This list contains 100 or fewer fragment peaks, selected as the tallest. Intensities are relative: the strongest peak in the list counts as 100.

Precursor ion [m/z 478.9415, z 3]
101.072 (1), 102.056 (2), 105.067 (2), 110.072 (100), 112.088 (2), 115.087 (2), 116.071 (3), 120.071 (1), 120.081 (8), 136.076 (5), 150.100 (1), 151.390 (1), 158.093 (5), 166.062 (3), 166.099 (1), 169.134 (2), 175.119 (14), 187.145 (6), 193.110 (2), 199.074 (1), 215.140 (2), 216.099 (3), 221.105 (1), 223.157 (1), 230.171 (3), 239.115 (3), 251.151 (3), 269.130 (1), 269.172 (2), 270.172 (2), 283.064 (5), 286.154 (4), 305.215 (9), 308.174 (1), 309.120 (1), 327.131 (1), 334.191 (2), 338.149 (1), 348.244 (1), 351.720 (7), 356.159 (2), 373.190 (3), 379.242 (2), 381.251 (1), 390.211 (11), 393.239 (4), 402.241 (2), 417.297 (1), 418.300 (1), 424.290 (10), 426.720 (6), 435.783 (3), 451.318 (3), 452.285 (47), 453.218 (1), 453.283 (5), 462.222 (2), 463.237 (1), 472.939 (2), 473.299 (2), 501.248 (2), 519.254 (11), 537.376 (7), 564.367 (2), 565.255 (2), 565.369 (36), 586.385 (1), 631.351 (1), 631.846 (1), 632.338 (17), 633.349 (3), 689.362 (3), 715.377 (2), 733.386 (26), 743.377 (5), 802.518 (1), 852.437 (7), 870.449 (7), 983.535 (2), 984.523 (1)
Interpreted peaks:
y1: 175.119
y3: 390.211
y4: 519.254
y5: 632.338
y6: 733.386
y7: 870.449
y8: 983.535
b1: 452.285
b2: 565.369
b3++: 351.720
b4++: 402.241
y1-NH3: 158.093
y2-NH3: 286.154
y4-H2O: 501.248
y6-H2O: 715.377
y7-H2O: 852.437
y7-H2O++: 426.720
b4-H2O++: 393.239
a1: 424.290
a2: 537.376
precursor-H2O+++: 472.939
internal TL-CO: 187.145
internal TL: 215.140
internal SQ: 216.099
internal HT-H2O: 221.105
internal IH-CO: 223.157
internal HT: 239.115
internal IH: 251.151
Imm-Q: 101.072
Imm-E: 102.056
Imm-H: 110.072
Imm-R-NH3: 112.088
Imm-F: 120.081
tag ion: 305.215
Proposed sequence: (+304.21)-FIHTLESQR
Assignment confidence: 0.99
Calculated mass: 1433.7952 Da | Mass error: +5.2 ppm | Matched intensity: 80% | Backbone bonds with an ion: 7 of 8 | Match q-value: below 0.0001 | Organism: Mus musculus

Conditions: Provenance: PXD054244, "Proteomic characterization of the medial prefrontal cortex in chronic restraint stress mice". Organism(s): Mus musculus. The peptides come from proteins digested with trypsin. Instrument for these spectra: Orbitrap Fusion Lumos.